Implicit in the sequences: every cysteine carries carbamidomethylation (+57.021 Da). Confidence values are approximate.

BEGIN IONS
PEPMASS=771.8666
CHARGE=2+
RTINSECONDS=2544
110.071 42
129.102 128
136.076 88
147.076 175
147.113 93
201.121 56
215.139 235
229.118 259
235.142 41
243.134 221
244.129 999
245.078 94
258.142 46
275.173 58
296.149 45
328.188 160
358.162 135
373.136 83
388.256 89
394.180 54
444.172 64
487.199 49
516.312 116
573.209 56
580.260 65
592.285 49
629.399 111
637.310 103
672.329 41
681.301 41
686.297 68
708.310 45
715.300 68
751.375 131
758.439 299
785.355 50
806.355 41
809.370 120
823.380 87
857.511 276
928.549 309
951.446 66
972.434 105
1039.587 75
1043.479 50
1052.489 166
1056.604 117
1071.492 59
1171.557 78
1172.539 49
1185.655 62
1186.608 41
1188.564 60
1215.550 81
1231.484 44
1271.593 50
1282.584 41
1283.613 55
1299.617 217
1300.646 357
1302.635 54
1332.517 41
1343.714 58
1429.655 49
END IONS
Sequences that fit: {"LDVYTQWHQQPQ": 0.90}
Modifications: none
Molecular formula: C70H99N19O21
Precursor mass error: -5.0 ppm
Cleavages seen: 10 of 11
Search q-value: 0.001
Protein match: Palladin (Palld, Q9ET54)
Residues: 1348-1359
Peptide ends: one end was not made by the enzyme
Peak annotations: 147.076 = y1; 244.129 = y2; 637.310 = y5; 823.380 = y6; 951.446 = y7; 1052.489 = y8; 1215.550 = y9; 1429.655 = y11; 229.118 = b2; 328.188 = b3; 1171.557 = b9; 1299.617 = b10; 806.355 = y6-17; 1282.584 = b10-17; 201.121 = a2; 580.260 = internal-QWHQ; 110.071 = imm. H; 136.076 = imm. Y

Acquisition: Sampled organism(s): Mus musculus. Conditions of this sample: material: primary myoblasts; genotype: floxed control (Tnf flox); time: 2 days differentiation; extract: nuclear protein fraction. Proteolysis: trypsin. Acquisition: HCD on Orbitrap Exploris 480.